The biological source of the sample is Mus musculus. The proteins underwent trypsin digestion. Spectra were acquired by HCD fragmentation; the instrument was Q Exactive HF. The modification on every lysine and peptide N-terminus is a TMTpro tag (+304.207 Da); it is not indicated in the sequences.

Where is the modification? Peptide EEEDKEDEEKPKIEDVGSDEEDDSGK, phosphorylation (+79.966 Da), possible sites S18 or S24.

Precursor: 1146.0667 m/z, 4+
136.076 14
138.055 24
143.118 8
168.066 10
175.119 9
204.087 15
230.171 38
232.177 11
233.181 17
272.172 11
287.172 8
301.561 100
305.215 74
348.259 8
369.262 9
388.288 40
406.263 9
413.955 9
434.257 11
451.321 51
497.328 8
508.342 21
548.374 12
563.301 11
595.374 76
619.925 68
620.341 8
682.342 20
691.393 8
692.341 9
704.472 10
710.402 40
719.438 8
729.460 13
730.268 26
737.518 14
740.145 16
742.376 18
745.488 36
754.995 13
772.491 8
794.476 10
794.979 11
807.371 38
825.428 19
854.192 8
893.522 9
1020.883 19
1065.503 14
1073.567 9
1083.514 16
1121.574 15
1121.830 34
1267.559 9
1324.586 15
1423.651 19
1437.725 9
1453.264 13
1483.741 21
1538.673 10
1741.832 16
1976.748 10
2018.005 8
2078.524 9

Site = S18; peptide = EEEDKEDEEKPKIEDVGS[Phospho]DEEDDSGK. y(3) at 595.374, y(4) at 710.402 and y(5) at 825.428 can be matched with the modification on S18, but not with it on S24.

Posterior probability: 0.99
Fragment assignments: y(3) at 595.37, whole tag at 305.22, y(1) at 451.32, y(4) at 710.40, b(4) at 807.37, p-H3PO4++++ iso1 at 1121.83, b(7) at 1483.74, y(2) at 508.34, y(5) at 825.43, b(15)+++ at 1020.88, y(11)-H3PO4 at 1423.65, b(7)++ at 742.38, y(7) at 1083.51, b(9) at 1741.83, y(10)-H3PO4 at 1324.59, p-H3PO4++++ at 1121.57, y(7)-H2O at 1065.50, b(1) at 434.26, b(2) at 563.30, y(12)-H3PO4 at 1538.67, y(9)-H3PO4 at 1267.56, a(1) at 406.26, b(3) at 692.34, internal-PKIE at 772.49, internal-EEK at 691.39, b(5)++ at 620.34